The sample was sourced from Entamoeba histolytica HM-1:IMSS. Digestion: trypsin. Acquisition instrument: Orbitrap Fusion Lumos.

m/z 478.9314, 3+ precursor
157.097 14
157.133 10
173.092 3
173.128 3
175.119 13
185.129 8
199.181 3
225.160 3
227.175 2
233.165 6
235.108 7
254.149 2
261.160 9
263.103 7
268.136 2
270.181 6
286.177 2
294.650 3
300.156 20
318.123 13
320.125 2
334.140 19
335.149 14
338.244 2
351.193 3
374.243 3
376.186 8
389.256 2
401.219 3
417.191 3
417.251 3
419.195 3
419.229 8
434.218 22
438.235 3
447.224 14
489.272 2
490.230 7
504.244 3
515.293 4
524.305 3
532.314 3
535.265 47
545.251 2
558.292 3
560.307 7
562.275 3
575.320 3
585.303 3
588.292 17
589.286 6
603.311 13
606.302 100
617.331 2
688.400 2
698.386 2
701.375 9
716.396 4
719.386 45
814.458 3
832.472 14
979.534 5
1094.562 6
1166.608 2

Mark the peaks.
175.119: y1 +R, 335.149: y2 +C[Carbamidomethyl], 434.218: y3 +V, 535.265: y4 +T, 268.136: y4++, 606.302: y5 +A, 719.386: y6 +I, 832.472: y7 +L, 979.534: y8 +F, 1094.562: y9 +D, 157.097: b2 +GV, 270.181: b3 +I, 603.311: b6 +ADF, 716.396: b7 +L, 318.123: y2-NH3, 417.191: y3-NH3, 588.292: y5-H2O, 294.650: y5-H2O++, 701.375: y6-H2O, 351.193: y6-H2O++, 814.458: y7-H2O, 438.235: b5-H2O, 585.303: b6-H2O, 698.386: b7-H2O, 575.320: a6, 688.400: a7, 157.133: internal IA-CO, 173.092: internal AT, 185.129: internal IA, 199.181: internal LI-CO, 227.175: internal LI, 233.165: internal FL-CO, 235.108: internal DF-CO, 261.160: internal FL, 263.103: internal DF, 286.177: internal IAT, 300.156: internal IAD, 334.140: internal ADF, 374.243: internal FLI, 376.186: internal DFL, 447.224: internal IADF, 489.272: internal DFLI

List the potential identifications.
GVIADFLIATVC[Carbamidomethyl]R
Conf.: 99%

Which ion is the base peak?
The ion at m/z 606.302 is y5, corresponding to the last 5 residues (ATVCR), charge 1+.